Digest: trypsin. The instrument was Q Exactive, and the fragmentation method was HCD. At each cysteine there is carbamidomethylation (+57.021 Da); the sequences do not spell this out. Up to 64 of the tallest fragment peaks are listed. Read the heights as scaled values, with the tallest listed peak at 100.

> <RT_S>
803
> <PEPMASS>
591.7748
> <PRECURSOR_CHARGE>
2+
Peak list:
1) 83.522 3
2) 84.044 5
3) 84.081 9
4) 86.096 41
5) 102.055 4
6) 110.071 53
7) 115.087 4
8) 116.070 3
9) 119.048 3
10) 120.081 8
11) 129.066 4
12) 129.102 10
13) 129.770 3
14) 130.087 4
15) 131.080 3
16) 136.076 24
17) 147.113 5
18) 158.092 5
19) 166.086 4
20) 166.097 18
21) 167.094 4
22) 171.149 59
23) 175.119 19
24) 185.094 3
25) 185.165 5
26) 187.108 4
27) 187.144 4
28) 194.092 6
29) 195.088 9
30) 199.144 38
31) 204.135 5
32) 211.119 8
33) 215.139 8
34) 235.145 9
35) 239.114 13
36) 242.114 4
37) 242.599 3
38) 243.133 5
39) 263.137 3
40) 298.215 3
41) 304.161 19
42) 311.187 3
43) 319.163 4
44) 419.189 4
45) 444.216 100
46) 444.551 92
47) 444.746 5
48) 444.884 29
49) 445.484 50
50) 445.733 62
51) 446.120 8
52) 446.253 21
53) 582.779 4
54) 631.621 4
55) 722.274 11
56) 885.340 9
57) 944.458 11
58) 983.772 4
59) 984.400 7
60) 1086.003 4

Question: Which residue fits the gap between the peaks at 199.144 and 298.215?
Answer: The observed gap, 99.071, agrees with the residue mass of valine (V), 99.068.

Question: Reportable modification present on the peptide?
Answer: Modifications to report: none.

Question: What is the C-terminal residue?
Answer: Arginine, written R.

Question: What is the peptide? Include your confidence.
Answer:
* VVVYMGDDER: very high, 99%

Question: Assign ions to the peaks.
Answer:
- 84.044: immonium E-H2O
- 102.055: immonium E
- 136.076: immonium Y
- 158.092: y1-NH3
- 171.149: a2
- 175.119: y1
- 199.144: b2
- 298.215: b3
- 304.161: y2
- 419.189: y3
- 582.779: precursor-H2O++
- 722.274: y6
- 885.340: y7
- 984.400: y8

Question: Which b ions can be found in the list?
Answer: b2 and b3.